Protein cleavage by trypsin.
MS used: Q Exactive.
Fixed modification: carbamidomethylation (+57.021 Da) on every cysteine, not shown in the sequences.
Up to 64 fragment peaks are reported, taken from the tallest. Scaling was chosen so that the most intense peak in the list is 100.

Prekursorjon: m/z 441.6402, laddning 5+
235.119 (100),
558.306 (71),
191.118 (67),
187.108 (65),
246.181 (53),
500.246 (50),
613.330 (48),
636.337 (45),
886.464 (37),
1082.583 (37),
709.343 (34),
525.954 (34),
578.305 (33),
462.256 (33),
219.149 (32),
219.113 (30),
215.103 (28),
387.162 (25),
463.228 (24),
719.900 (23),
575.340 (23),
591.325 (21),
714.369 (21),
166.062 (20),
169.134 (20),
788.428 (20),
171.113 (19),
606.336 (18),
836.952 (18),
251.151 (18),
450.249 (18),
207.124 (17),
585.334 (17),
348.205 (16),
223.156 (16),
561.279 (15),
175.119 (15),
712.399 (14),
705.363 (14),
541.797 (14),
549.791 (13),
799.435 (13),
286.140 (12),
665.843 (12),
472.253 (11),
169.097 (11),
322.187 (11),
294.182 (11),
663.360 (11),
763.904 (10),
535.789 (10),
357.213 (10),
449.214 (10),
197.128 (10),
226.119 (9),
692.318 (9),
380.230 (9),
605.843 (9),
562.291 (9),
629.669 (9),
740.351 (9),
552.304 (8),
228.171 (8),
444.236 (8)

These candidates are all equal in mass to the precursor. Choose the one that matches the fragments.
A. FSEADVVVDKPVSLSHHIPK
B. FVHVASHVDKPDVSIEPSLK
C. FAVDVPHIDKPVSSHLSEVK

C
Series b and y, matched ions: 0 for A, 0 for B and 18 for C.

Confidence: 99%
Assigned peaks: 191.12 is a2+; 219.11 is b2+; 228.17 is y2-H2O+; 246.18 is y2+; 286.14 is AVD internal; 348.21 is PHI internal; 357.21 is y3-H2O+; 449.21 is DVPH internal; 462.26 is y4+; 463.23 is PHID internal; 525.95 is y14+++; 541.80 is y10++; 558.31 is y15+++; 575.34 is y5+; 591.33 is y16+++; 605.84 is y11++; 629.67 is y17+++; 663.36 is y12++; 712.40 is y6+; 719.90 is y13++; 788.43 is y14++; 799.44 is y7+; 836.95 is y15++; 886.46 is y8+; 1082.58 is y10+